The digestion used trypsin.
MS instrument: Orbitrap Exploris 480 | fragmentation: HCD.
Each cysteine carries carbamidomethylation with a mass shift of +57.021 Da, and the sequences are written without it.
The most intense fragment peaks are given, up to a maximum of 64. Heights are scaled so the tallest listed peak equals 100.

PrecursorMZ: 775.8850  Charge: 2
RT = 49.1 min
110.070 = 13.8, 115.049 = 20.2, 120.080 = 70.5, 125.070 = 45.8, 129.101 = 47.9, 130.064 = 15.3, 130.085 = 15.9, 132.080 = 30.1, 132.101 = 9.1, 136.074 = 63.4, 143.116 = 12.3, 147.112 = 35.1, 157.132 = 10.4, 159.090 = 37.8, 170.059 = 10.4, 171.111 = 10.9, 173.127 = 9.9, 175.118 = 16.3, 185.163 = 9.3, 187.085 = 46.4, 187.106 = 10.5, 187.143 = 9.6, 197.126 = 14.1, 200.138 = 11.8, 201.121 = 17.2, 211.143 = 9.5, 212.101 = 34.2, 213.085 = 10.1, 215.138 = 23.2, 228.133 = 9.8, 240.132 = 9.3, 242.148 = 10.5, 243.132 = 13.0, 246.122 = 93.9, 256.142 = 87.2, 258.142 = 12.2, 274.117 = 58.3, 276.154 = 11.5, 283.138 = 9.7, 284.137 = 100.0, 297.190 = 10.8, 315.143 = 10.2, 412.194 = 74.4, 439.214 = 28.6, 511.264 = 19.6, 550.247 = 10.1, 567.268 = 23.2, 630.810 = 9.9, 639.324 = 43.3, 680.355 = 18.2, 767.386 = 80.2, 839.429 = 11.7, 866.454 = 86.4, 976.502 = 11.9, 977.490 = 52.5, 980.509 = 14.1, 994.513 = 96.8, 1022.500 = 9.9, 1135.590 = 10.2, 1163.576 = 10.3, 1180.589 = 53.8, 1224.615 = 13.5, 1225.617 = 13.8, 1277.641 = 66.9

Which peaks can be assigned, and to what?
147.11 -> y1 +K, 276.15 -> y2 +E, 439.21 -> y3 +Y, 567.27 -> y4 +Q, 680.36 -> y5 +L, 767.39 -> y6 +S, 866.45 -> y7 +V, 994.51 -> y8 +Q, 1180.59 -> y9 +W, 1277.64 -> y10 +P, 639.32 -> y10 2+, 274.12 -> b2 +SW, 129.10 -> y1-H2O, 130.09 -> y1-NH3, 258.14 -> y2-H2O, 550.25 -> y4-NH3, 976.50 -> y8-H2O, 977.49 -> y8-NH3, 630.81 -> y10-NH3 2+, 246.12 -> a2, 173.13 -> SL-CO internal, 187.11 -> VS internal, 200.14 -> QV-CO internal, 201.12 -> SL internal, 228.13 -> QV internal, 242.15 -> LQ internal, 256.14 -> WP-CO internal, 284.14 -> WP internal, 315.14 -> WQ internal, 412.19 -> PWQ internal, 511.26 -> PWQV internal, 136.07 -> immonium Y, 159.09 -> immonium W

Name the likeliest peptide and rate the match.
SWPWQVSLQYEK 99%

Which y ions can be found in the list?
y1, y2, y3, y4, y5, y6, y7, y8, y9 and y10.

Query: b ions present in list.
b2.

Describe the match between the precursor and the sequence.
Referenced to the computed m/z of 775.8855, the error is -0.7 ppm.